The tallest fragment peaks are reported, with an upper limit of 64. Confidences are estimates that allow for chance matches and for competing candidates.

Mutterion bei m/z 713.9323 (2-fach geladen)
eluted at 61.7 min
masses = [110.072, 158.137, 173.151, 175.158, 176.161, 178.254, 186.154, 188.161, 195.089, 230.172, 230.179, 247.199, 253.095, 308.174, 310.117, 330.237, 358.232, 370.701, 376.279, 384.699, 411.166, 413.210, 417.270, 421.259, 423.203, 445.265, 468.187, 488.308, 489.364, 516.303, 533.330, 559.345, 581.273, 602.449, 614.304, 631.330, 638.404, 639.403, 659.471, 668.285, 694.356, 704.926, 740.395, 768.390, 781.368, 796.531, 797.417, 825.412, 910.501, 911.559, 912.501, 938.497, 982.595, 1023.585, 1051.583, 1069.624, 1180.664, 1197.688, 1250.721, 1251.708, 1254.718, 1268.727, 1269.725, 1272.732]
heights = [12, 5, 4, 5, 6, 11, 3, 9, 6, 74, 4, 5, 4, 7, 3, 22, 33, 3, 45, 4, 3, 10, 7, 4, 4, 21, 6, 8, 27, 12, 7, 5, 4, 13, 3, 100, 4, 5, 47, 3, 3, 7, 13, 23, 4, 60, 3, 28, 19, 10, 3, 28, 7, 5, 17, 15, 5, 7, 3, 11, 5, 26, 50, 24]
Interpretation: [TMT6plex]-QSADHGLLK[TMT6plex] - confident, 99%
Elemental formula: C57[13C]8H109N15[15N]2O18 | Mass error: +10.8 ppm | Share of listed intensity explained: 75% | Cleavages seen: 8 of 8 | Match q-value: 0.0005 | Species: Desulfitobacterium hafniense | Measured neutral mass: 1425.850 Da
Ion assignments:
m/z 376.28: y1+
m/z 489.36: y2+
m/z 602.45: y3+
m/z 659.47: y4+
m/z 330.24: y4++
m/z 796.53: y5+
m/z 911.56: y6+
m/z 982.60: y7+
m/z 1069.62: y8+
m/z 358.23: b1+
m/z 445.27: b2+
m/z 516.30: b3+
m/z 631.33: b4+
m/z 768.39: b5+
m/z 384.70: b5++
m/z 825.41: b6+
m/z 413.21: b6++
m/z 938.50: b7+
m/z 1051.58: b8+
m/z 614.30: b4-NH3+
m/z 417.27: a2+
m/z 488.31: a3+
m/z 740.40: a5+
m/z 797.42: a6+
m/z 910.50: a7+
m/z 1023.59: a8+
m/z 704.93: precursor-H2O++
m/z 195.09: internal HG
m/z 253.10: internal DH
m/z 308.17: internal HGL
m/z 310.12: internal DHG
m/z 411.17: internal SADH
m/z 421.26: internal HGLL
m/z 423.20: internal DHGL
m/z 110.07: immonium H
m/z 230.17: tag ion

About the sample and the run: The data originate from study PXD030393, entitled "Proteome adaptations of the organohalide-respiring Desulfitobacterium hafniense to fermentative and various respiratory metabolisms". This one is from Desulfitobacterium hafniense DCB-2. The sample: strain: DCB-2; material: cells; extract: OFF-Gel peptide fraction; fraction: 09. Enzyme used for proteolysis: trypsin. Mass spectrometer: Orbitrap Fusion Lumos. Fragmentation method: HCD.